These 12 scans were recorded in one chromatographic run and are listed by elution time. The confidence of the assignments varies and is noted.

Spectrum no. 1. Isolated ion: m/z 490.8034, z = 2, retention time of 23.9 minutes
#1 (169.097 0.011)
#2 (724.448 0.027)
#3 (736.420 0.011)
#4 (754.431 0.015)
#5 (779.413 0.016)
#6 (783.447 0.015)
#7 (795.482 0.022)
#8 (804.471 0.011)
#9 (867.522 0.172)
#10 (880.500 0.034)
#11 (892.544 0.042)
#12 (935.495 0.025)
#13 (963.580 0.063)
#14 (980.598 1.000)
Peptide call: APAPRRSII (0.90)
PTMs: none
Formula: C43H77N15O11
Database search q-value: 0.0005
Protein: Rab-like protein 6 (RABL6, Q3YEC7)
Taxon: Homo sapiens
Residues the ladder does not order: A1-P2, A3-S7
Assignments:
- 169.097: b2
- 724.448: y6-NH3
- 736.420: b7
- 795.482: y7-NH3
- 892.544: y8-NH3
- 980.598: p

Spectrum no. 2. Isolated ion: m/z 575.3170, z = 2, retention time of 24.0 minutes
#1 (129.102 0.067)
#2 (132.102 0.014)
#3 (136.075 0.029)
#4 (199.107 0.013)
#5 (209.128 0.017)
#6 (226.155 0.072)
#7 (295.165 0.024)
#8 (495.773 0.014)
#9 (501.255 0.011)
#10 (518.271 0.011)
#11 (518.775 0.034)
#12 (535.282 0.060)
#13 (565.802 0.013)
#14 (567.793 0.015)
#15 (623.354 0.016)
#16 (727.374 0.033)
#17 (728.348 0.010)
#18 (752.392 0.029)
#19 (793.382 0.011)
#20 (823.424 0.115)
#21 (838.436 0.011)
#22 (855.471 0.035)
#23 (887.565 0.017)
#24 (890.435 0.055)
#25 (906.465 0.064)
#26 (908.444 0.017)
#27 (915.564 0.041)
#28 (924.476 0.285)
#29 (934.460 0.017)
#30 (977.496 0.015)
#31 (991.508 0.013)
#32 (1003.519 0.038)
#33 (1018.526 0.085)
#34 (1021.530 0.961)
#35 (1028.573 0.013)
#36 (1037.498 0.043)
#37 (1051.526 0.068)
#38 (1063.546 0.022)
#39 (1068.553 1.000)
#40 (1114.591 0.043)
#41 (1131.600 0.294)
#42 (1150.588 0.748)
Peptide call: KPTAERTAYL (0.99)
PTMs: none
Formula: C51H84N14O16
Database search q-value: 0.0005
Protein: Ubiquitin carboxyl-terminal hydrolase 10 (USP10, Q14694)
Taxon: Homo sapiens
Residues the ladder does not order: R6-A8
Assignments:
- 132.102: y1
- 136.075: imm Y
- 199.107: internal PT
- 209.128: b2-NH3
- 226.155: b2
- 295.165: y2
- 501.255: b9-NH3(2+)
- 623.354: y5
- 752.392: y6
- 823.424: y7
- 838.436: b8-NH3
- 855.471: b8
- 906.465: y8-H2O
- 924.476: y8
- 1003.519: y9-H2O
- 1018.526: b9
- 1021.530: y9

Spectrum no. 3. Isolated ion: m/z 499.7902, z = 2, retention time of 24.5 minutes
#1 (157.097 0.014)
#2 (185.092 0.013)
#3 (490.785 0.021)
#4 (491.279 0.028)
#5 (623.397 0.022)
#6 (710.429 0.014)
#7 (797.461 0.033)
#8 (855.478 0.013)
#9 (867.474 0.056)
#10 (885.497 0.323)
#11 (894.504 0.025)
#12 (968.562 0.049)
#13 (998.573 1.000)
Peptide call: SPSSPRVRL (0.90)
PTMs: none
Formula: C42H75N15O13
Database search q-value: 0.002
Protein: LIM domain-containing protein 1 (LIMD1, Q9UGP4)
Taxon: Homo sapiens
Residues the ladder does not order: S1-P2, S3-R8
Assignments:
- 157.097: a2
- 185.092: b2
- 490.785: p-H2O(2+)
- 491.279: p-NH3(2+)
- 623.397: y5-NH3
- 710.429: y6-NH3
- 797.461: y7-NH3
- 867.474: b8
- 894.504: y8-NH3
- 998.573: p

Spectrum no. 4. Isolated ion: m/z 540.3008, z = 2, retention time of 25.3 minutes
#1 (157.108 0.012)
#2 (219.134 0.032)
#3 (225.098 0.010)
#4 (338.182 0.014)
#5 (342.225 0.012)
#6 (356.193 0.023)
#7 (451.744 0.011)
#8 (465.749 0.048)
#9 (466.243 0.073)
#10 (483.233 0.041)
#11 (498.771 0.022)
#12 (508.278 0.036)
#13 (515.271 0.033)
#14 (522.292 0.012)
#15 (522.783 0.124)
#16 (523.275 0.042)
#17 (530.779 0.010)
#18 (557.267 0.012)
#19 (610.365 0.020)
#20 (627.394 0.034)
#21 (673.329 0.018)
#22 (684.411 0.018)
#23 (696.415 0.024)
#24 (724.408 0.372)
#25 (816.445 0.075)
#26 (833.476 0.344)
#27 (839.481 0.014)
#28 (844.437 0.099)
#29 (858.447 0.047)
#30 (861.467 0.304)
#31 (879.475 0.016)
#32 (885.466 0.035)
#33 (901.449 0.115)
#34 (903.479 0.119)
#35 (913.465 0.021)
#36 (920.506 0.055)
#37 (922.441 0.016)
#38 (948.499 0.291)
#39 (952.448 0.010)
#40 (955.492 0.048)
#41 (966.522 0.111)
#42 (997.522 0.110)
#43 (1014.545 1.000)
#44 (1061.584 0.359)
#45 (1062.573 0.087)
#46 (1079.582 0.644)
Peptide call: GPRLVSNHSL (0.99)
PTMs: none
Formula: C46H78N16O14
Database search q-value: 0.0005
Protein: Filamin-A (FLNA, P21333)
Taxon: Homo sapiens
Residues the ladder does not order: G1-V5
Assignments:
- 219.134: y2
- 338.182: y3-H2O
- 356.193: y3
- 465.749: b9-H2O(2+)
- 466.243: b9-NH3(2+)
- 557.267: y5
- 610.365: b6
- 696.415: a7
- 724.408: b7
- 833.476: a8
- 844.437: b8-NH3
- 861.467: b8
- 920.506: a9
- 948.499: b9

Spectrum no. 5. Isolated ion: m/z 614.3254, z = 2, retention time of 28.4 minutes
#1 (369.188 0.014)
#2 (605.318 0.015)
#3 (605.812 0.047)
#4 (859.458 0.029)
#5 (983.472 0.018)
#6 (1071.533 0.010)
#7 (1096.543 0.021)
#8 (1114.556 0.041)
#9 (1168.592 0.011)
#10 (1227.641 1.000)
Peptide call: RPDDRSQGAII (0.90)
PTMs: none
Formula: C50H86N18O18
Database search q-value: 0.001
Protein: Eukaryotic translation initiation factor 4 gamma 1 (EIF4G1, Q04637)
Taxon: Homo sapiens
Residues the ladder does not order: P2-D3, D4-A9
Assignments:
- 369.188: b3
- 605.318: p-H2O(2+)
- 605.812: p-NH3(2+)
- 859.458: y8
- 983.472: b9
- 1071.533: y10
- 1096.543: b10
- 1227.641: p

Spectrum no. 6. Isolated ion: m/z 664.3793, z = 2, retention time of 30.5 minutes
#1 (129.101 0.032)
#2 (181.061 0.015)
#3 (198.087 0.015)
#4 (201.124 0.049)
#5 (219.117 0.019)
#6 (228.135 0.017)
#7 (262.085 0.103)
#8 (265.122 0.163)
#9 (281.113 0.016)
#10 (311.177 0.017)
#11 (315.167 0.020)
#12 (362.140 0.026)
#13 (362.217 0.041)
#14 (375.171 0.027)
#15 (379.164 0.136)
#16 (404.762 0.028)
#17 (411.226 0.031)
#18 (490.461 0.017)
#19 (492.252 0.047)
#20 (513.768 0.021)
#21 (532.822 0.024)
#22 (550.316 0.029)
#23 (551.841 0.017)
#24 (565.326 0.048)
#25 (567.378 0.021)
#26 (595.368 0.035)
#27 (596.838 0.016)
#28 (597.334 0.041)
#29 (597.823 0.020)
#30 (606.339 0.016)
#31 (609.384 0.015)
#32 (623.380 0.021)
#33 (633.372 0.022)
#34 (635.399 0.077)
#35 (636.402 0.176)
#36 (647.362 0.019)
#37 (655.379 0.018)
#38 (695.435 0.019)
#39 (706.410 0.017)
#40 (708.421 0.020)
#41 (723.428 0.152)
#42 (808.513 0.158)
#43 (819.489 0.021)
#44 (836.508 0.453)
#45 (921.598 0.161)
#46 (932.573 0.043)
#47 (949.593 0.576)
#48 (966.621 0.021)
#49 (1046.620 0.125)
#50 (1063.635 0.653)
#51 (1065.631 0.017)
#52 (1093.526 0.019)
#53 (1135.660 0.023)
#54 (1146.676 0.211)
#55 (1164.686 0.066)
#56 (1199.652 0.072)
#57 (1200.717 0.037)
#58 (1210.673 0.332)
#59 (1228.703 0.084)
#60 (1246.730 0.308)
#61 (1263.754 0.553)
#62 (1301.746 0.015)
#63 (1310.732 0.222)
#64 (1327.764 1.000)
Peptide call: KPRNVQILNM[+15.9949]V (0.99)
PTMs: oxidation on M10
Formula: C57H102N18O16S
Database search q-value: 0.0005
Protein: Mitochondrial import inner membrane translocase subunit Tim23 (TIMM23, O14925)
Taxon: Homo sapiens
Residues the ladder does not order: P2-V5
Assignments:
- 201.124: y2-CH4SO
- 228.135: internal VQ
- 262.085: internal NM[+15.9949]
- 265.122: y2
- 315.167: y3-CH4SO
- 362.140: y3-NH3
- 362.217: b6(2+)
- 375.171: internal LNM[+15.9949]
- 379.164: y3
- 492.252: y4
- 595.368: b5
- 596.838: b10-H2O(2+)
- 597.334: b10-NH3(2+)
- 655.379: p-H2O(2+)
- 695.435: a6
- 706.410: b6-NH3
- 723.428: b6
- 808.513: a7
- 819.489: b7-NH3
- 836.508: b7
- 921.598: a8
- 932.573: b8-NH3
- 949.593: b8
- 1046.620: b9-NH3
- 1063.635: b9
- 1135.660: y10-CH4SO
- 1146.676: b10-CH4SO
- 1199.652: y10
- 1210.673: b10

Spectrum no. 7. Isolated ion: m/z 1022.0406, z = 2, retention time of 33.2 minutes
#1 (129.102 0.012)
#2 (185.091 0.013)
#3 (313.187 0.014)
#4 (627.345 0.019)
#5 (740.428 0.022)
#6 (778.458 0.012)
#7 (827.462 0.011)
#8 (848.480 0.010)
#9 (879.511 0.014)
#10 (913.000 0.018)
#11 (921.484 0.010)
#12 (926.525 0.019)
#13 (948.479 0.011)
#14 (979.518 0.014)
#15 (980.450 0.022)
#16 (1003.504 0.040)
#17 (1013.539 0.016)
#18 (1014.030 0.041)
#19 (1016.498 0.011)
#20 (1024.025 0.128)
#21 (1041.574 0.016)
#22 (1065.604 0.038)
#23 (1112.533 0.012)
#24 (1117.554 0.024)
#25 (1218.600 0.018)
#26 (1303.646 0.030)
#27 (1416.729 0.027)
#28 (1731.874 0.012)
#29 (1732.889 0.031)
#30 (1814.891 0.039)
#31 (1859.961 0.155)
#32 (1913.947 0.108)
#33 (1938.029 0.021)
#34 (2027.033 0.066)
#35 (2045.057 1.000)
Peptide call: SPKNTVISVNPSTKLQEGGS (0.90)
PTMs: none
Formula: C86H147N25O32
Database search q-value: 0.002
Protein: Vascular cell adhesion protein 1 (VCAM1, P19320)
Taxon: Homo sapiens
Residues the ladder does not order: S1-P2, N4-V6, P11-G19
Assignments:
- 185.091: b2
- 313.187: b3
- 627.345: b6
- 740.428: b7
- 827.462: b8
- 921.484: y18-NH3(2+)
- 926.525: b9
- 1003.504: y10
- 1117.554: y11
- 1303.646: y13
- 1416.729: y14
- 1938.029: b19

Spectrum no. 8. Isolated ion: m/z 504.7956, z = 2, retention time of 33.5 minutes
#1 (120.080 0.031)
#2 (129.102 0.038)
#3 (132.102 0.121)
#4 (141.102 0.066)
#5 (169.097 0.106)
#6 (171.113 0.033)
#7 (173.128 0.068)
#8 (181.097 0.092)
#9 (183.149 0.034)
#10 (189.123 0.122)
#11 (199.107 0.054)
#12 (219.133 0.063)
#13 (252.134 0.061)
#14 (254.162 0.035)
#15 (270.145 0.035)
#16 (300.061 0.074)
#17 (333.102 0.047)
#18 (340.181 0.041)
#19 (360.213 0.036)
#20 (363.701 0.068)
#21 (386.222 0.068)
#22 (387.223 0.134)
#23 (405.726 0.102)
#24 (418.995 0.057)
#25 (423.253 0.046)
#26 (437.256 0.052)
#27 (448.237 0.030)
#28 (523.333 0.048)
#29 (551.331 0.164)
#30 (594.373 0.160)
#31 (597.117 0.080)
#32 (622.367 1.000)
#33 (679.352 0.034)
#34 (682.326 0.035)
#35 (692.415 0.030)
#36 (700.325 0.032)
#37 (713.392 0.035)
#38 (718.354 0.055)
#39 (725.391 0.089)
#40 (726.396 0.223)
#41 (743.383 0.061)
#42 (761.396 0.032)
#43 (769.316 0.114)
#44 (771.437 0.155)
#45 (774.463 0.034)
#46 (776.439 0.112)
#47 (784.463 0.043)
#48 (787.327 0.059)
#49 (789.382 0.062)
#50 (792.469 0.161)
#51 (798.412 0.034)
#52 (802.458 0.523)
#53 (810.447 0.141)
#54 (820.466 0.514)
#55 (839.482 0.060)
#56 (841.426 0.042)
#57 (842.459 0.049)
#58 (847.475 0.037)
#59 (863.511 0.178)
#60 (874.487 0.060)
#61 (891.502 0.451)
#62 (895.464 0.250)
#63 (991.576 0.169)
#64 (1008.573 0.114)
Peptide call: RPPSIAPTAV (0.99)
PTMs: none
Formula: C45H77N13O13
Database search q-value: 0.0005
Protein: PHD finger protein 20 (PHF20, Q9BVI0)
Taxon: Homo sapiens
Residues the ladder does not order: R1-P2, P3-I5
Assignments:
- 141.102: internal AP-CO
- 169.097: internal AP
- 171.113: y2-H2O
- 181.097: internal PT-H2O
- 189.123: y2
- 199.107: internal PT
- 252.134: internal APT-H2O
- 254.162: b2
- 270.145: internal APT
- 360.213: b7(2+)
- 387.223: y4
- 523.333: a5
- 551.331: b5
- 594.373: a6
- 622.367: b6
- 792.469: a8
- 802.458: b8-H2O
- 820.466: b8
- 863.511: a9
- 891.502: b9

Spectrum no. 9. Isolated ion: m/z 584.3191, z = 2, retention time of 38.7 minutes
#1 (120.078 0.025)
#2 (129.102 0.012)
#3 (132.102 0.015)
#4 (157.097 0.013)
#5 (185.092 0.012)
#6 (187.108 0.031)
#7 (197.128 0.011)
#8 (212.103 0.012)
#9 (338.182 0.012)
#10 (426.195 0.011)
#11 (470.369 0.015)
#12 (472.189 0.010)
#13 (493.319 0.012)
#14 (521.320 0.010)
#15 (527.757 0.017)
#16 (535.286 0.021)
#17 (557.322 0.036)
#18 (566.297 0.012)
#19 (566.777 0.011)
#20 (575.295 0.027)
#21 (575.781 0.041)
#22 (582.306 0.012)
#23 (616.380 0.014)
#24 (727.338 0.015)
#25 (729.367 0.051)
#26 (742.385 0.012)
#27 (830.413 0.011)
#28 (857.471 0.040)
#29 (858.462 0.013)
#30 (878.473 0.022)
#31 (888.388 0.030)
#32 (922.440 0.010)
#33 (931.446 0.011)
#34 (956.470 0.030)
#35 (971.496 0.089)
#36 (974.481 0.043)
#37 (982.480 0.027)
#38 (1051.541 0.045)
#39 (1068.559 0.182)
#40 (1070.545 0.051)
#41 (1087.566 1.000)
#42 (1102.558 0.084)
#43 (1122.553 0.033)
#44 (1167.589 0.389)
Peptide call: VPNKFRYPF (0.99)
PTMs: none
Formula: C58H82N14O12
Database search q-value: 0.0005
Protein: Lysine-specific demethylase 2A (KDM2A, Q9Y2K7)
Taxon: Homo sapiens
Residues the ladder does not order: Y7-F9
Assignments:
- 120.078: imm F
- 197.128: b2
- 426.195: y3
- 582.306: y4
- 729.367: y5
- 857.471: y6
- 971.496: y7
- 1051.541: y8-NH3
- 1068.559: y8

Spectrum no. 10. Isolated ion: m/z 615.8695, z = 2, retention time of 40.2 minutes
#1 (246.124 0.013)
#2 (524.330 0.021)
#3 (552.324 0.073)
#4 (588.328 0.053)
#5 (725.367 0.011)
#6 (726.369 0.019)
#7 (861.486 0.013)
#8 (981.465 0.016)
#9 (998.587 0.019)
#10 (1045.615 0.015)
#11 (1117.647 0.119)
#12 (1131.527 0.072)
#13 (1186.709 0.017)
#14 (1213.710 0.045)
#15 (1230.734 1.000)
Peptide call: APAIGRYIRTL (0.60)
Assignments:
- 861.486: y7-NH3
- 998.587: b9
- 1045.615: y9-NH3
- 1230.734: p

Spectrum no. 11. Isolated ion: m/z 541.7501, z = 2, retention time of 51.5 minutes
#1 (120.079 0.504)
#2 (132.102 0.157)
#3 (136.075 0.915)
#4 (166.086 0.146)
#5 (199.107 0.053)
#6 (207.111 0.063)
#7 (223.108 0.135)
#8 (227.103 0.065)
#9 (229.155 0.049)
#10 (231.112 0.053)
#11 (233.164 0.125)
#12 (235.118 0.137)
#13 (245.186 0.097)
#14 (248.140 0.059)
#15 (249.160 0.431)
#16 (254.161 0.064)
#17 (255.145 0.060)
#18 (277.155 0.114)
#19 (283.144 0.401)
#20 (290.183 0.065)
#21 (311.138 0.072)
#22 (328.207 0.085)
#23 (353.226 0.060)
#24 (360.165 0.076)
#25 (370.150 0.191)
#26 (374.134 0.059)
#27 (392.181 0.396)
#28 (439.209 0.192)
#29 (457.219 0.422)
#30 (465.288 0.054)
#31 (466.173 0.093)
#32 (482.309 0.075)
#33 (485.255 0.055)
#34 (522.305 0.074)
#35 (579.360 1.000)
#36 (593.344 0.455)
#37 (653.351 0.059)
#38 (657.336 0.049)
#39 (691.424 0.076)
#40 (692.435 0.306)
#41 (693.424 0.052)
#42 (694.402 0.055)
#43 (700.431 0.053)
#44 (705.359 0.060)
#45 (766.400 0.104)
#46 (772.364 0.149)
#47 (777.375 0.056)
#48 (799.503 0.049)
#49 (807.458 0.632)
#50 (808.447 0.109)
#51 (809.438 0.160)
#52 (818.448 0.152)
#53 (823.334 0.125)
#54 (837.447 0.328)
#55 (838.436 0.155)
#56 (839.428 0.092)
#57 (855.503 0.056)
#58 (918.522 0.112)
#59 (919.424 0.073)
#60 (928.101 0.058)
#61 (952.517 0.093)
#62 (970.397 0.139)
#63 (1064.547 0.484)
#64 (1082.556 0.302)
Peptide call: YFDTVPHGF (0.99)
PTMs: none
Formula: C53H67N11O14
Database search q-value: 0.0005
Protein: Ryanodine receptor 2 (RYR2, Q92736)
Taxon: Homo sapiens
Residues the ladder does not order: T4-V5
Assignments:
- 120.079: imm F
- 136.075: imm Y
- 166.086: y1
- 223.108: y2
- 283.144: a2
- 311.138: b2
- 360.165: y3
- 439.209: y4-H2O
- 457.219: y4
- 657.336: y6
- 772.364: y7
- 919.424: y8

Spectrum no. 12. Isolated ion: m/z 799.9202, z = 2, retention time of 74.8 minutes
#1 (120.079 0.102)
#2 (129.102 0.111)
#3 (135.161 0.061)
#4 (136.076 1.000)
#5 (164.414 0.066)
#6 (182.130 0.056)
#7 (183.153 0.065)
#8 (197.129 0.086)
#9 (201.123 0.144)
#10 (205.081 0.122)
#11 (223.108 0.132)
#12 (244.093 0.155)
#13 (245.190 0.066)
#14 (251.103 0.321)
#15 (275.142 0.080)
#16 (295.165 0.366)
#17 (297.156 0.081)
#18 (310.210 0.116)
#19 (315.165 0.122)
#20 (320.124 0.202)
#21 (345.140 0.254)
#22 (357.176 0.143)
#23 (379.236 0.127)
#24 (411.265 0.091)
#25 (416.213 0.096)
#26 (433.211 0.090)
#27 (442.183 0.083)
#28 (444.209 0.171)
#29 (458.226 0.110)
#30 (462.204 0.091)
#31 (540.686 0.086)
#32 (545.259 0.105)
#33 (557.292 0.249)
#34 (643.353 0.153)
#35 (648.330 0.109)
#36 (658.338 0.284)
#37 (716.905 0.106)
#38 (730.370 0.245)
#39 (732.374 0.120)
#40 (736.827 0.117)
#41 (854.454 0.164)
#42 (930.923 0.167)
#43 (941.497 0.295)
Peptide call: VTNEITPVLSYSYL (0.99)
PTMs: none
Formula: C74H115N15O24
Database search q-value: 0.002
Protein: Reduced folate transporter (SLC19A1, P41440)
Taxon: Homo sapiens
Residues the ladder does not order: V1-T2, P7-V8, L9-S10, Y11-S12, Y13-L14
Assignments:
- 136.076: imm Y
- 197.129: internal PV
- 201.123: b2
- 223.108: internal SY-CO
- 244.093: internal NE
- 251.103: internal SY
- 295.165: y2
- 297.156: b3-H2O
- 310.210: internal PVL
- 315.165: b3
- 345.140: internal TNE
- 357.176: internal NEI
- 416.213: a4
- 444.209: b4
- 458.226: internal TNEI
- 545.259: y4
- 557.292: b5
- 658.338: b6
- 854.454: b8
- 941.497: y8

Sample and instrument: Source organism: Homo sapiens. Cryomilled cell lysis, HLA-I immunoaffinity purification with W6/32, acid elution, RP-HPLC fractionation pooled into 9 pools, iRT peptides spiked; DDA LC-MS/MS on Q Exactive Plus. The sample: strain: C1R.B*07:02; material: B-lymphoblastoid cells; genotype: transfected with HLA-B*07:02; treatment: uninfected; extract: HLA class I peptides immunopurified with W6/32 antibody; fraction: pool 2. Proteolytic digestion was not part of the sample preparation.